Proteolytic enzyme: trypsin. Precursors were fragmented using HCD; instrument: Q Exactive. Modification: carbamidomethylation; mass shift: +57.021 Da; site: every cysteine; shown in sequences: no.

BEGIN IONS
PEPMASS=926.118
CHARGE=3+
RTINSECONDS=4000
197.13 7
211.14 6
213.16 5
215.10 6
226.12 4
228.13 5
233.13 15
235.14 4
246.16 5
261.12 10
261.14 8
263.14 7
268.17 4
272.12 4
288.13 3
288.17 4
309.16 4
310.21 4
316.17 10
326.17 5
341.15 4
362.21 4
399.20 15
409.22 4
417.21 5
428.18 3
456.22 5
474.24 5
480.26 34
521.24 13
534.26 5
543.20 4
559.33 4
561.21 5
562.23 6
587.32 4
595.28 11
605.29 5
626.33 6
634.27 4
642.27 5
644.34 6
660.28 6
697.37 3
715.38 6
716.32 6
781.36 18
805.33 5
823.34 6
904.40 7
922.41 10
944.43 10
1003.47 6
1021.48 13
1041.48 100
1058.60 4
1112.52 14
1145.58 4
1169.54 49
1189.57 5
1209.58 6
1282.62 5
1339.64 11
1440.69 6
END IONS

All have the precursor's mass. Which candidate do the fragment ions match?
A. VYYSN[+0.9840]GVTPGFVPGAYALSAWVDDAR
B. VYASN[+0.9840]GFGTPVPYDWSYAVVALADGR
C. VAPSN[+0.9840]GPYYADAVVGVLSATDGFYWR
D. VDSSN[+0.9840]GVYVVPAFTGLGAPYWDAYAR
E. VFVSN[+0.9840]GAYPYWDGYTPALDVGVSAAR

VDSSN[+0.9840]GVYVVPAFTGLGAPYWDAYAR (D).

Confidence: good, 95%
Fragment assignments: 197.13 int VP, 215.10 b2, 226.12 int GAP, 228.13 int GLG, 233.13 int PY-CO, 235.14 int VY-CO, 246.16 y2, 261.12 int PY, 263.14 int VY, 268.17 int VPA, 272.12 int N[+0.9840]GV, 316.17 int PAF, 362.21 int VYV, 409.22 y3, 417.21 int PAFT, 474.24 int PAFTG, 480.26 y4, 521.24 y8++, 543.20 b6-H2O, 561.21 b6, 562.23 int PYWD, 587.32 int PAFTGL, 595.28 y5, 642.27 b7-H2O, 660.28 b7, 781.36 y6, 805.33 b8-H2O, 823.34 b8, 904.40 b9-H2O, 922.41 b9, 944.43 y7, 1003.47 b10-H2O, 1021.48 b10, 1041.48 y8, 1112.52 y9, 1169.54 y10, 1189.57 b12, 1282.62 y11, 1339.64 y12, 1440.69 y13